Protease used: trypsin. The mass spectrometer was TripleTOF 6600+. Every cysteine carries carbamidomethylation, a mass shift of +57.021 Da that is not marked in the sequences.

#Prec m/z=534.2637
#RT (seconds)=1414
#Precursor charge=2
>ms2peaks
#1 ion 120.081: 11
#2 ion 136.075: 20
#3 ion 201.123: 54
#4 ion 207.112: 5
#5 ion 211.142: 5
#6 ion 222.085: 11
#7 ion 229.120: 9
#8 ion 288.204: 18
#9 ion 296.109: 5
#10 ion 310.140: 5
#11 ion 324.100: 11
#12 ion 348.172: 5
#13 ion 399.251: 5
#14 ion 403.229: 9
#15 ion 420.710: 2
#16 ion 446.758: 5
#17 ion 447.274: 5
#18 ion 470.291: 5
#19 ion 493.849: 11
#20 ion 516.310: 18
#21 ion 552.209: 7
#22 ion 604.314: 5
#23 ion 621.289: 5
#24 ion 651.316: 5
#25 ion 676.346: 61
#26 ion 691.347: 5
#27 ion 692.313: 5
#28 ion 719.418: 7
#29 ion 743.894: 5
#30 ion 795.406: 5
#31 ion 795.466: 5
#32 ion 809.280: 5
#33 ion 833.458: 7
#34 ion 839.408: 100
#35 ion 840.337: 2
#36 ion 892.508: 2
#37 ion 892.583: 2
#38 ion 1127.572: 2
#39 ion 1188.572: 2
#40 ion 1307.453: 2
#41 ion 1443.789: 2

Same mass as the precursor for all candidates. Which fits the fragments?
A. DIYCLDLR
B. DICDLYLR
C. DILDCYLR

Candidate A.

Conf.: 0.99
Annotated peaks:
- 136.075: Imm-Y
- 201.123: a2+
- 229.120: b2+
- 288.204: y2+
- 324.100: YC internal
- 403.229: y3+
- 516.310: y4+
- 552.209: b4+
- 676.346: y5+
- 839.408: y6+